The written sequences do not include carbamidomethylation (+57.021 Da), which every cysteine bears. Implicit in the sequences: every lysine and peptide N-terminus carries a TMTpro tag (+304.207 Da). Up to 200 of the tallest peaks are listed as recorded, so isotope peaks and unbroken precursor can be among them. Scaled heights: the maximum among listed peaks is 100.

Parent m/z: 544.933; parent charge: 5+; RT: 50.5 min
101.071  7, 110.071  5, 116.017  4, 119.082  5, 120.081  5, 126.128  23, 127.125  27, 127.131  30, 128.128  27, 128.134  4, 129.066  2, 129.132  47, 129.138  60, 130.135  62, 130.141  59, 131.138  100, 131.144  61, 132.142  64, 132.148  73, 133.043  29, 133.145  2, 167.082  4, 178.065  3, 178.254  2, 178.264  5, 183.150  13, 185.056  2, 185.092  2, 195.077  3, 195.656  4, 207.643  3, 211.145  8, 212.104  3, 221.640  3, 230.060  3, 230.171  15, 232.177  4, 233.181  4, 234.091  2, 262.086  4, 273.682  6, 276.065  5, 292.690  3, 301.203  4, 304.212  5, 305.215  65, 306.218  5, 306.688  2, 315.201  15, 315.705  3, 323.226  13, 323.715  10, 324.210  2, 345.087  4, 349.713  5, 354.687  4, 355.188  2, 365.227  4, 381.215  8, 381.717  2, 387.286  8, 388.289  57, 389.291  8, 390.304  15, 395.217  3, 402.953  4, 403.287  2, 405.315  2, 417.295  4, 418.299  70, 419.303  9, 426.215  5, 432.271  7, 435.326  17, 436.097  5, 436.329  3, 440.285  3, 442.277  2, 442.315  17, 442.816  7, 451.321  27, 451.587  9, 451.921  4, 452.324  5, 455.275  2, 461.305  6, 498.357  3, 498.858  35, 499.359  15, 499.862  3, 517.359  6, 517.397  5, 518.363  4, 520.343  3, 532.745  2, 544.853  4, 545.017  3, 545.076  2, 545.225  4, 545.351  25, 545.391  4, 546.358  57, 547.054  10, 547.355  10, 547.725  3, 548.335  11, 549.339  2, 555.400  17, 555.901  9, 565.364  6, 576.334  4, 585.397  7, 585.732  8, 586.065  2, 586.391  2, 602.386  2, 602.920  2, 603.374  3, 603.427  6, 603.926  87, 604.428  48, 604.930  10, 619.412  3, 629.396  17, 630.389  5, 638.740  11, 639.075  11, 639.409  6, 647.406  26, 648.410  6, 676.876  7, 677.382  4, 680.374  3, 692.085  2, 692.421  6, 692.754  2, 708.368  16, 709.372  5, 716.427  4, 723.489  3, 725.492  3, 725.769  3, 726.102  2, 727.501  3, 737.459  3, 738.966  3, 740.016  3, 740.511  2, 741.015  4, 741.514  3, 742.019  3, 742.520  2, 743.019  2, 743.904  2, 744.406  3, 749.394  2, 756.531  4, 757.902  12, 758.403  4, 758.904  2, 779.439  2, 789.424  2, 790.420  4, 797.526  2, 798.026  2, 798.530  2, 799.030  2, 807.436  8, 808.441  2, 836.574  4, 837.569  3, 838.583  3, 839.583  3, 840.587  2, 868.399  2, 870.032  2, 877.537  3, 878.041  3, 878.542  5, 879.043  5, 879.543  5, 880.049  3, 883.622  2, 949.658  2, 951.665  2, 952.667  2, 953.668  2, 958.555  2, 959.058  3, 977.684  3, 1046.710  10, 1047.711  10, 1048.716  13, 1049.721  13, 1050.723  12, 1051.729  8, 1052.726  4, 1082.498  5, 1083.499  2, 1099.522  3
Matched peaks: 451.321 y1, 883.622 y2, 442.315 y2^2, 498.858 y3^2, 555.400 y4^2, 603.926 y5^2, 402.953 y5^3, 547.054 y6^3, 585.397 y7^3, 638.740 y8^3, 692.085 y9^3, 725.769 y10^3, 418.299 b1, 647.406 b3, 807.436 b4, 1082.498 b6, 757.902 b7^2, 629.396 b3-H2O, 789.424 b4-H2O, 749.394 b7-NH3^2, 390.304 a1, 619.412 a3, 779.439 a4, 183.150 int(PL-CO), 211.145 int(PL), 234.091 int(TC-CO), 262.086 int(TC), 276.065 int(CD), 436.097 int(CCD), 520.343 int(DK-CO), 548.335 int(DK), 708.368 int(CDK), 756.531 int(KPLL), 868.399 int(CCDK), 101.071 imm Q, 133.043 imm C(cam), 305.215 cleaved tag, 126.128 reporter, 127.125 reporter, 127.131 reporter, 128.128 reporter, 128.134 reporter, 129.132 reporter, 129.138 reporter, 130.135 reporter, 130.141 reporter, 131.138 reporter, 131.144 reporter, 132.142 reporter, 132.148 reporter, 133.145 reporter, 306.218 cleaved tag iso1, 403.287 y5^3 iso1, 419.303 b1 iso1, 442.816 y2^2 iso1, 452.324 y1 iso1, 499.359 y3^2 iso1, 499.862 y3^2 iso2, 549.339 int(DK) iso1, 555.901 y4^2 iso1, 585.732 y7^3 iso1, 586.065 y7^3 iso2, 604.428 y5^2 iso1, 604.930 y5^2 iso2, 639.075 y8^3 iso1, 639.409 y8^3 iso2, 648.410 b3 iso1, 709.372 int(CDK) iso1, 726.102 y10^3 iso1, 758.403 b7^2 iso1, 758.904 b7^2 iso2, 808.441 b4 iso1, 1083.499 b6 iso1
Suggested sequence: LQTCCDKPLLKK
ID confidence: very high
Modified residues: only the fixed ones
Chemical formula: C96[13C]28H214N22[15N]8O31S2
Share of listed intensity explained: 66%
Backbone bonds with an ion: 11 of 11
From protein: Albumin (Alb, P07724)
Position in protein: 299-310
Species: Mus musculus
Stretches of unproven order: none

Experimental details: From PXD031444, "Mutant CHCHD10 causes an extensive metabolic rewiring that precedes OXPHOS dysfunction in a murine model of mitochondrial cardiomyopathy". The sample was obtained from Mus musculus. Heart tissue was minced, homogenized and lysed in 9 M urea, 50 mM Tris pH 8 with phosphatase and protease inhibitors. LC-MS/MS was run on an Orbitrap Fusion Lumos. The sample: material: heart. The digestion used trypsin. Precursors were fragmented using HCD; instrument: Orbitrap Fusion Lumos.